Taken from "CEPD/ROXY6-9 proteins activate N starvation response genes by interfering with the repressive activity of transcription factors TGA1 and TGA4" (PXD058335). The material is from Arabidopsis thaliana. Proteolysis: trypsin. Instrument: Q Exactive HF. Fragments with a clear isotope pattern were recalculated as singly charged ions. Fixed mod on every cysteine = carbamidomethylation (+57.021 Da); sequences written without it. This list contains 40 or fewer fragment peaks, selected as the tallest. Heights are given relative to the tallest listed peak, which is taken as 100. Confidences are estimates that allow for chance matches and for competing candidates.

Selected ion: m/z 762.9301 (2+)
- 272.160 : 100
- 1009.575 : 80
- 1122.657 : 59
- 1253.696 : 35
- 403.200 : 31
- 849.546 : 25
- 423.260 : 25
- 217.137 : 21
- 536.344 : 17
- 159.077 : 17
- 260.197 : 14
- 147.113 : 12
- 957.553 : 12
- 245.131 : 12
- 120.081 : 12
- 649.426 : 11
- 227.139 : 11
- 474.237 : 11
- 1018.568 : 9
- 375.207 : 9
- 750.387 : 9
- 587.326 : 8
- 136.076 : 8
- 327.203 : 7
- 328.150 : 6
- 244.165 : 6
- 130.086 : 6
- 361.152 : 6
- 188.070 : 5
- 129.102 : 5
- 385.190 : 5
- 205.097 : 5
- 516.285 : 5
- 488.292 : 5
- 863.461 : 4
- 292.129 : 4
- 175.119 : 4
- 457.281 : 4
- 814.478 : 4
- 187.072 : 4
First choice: TGLMICSLLLYLK
Assignment confidence: confident, 99%
Error: +0.1 ppm
Precursor neutral mass: 1523.846 Da
What each peak is: 147.113: y1 | 260.197: y2 | 423.260: y3 | 536.344: y4 | 649.426: y5 | 849.546: y7 | 1009.575: y8 | 1122.657: y9 | 1253.696: y10 | 159.077: b2 | 272.160: b3 | 403.200: b4 | 516.285: b5 | 129.102: y1-H2O | 130.086: y1-NH3 | 385.190: b4-H2O | 244.165: a3 | 375.207: a4 | 488.292: a5 | 217.137: int(LM-CO) | 245.131: int(LM) | 361.152: int(ICS) | 474.237: int(ICSL) | 136.076: imm(Y)